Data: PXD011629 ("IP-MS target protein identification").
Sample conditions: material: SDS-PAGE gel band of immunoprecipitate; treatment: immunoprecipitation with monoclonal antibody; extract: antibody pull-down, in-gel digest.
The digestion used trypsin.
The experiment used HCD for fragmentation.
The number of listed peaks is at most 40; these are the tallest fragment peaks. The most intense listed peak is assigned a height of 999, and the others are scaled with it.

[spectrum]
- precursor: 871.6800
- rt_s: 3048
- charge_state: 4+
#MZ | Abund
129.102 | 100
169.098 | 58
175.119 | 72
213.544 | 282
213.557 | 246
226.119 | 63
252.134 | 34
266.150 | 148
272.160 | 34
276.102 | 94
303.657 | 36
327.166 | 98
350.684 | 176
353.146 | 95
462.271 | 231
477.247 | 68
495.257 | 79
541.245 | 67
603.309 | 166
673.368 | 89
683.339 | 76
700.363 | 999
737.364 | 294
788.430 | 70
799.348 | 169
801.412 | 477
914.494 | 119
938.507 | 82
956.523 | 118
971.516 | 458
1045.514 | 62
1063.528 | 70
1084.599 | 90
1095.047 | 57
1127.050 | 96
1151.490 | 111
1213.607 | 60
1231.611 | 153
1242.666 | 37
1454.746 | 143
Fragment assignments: internal-PA 169.098, y1 175.119, internal-PAG 226.119, internal-PPG 252.134, internal-PPA 266.150, internal-GTL 272.160, b3 276.102, internal-PAGT 327.166, y6^2 350.684, internal-PPAPV 462.271, b6-CH4SO 477.247, internal-PAGTPA 495.257, b6 541.245, y5 603.309, b8-CH4SO 673.368, y6-NH3 683.339, y6 700.363, b8 737.364, y7 801.412, y8 914.494, y9 971.516, b12-H2O 1045.514, b12 1063.528, y10 1084.599, y22-CH4SO^2 1095.047, y22^2 1127.050, b14-H2O 1213.607, b14 1231.611, y12 1242.666, y14 1454.746
Match: GAM(ox)PPAPVPAGTPAPPGPATMM(ox)PDGTLGLTPPTTER
Confidence in the match: possible, 45%
Alternatives: GAM(ox)PPAPVPAGTPAPPGPATM(ox)MPDGTLGLTPPTTER - possible, 40%
The doubt is over which residue is modified.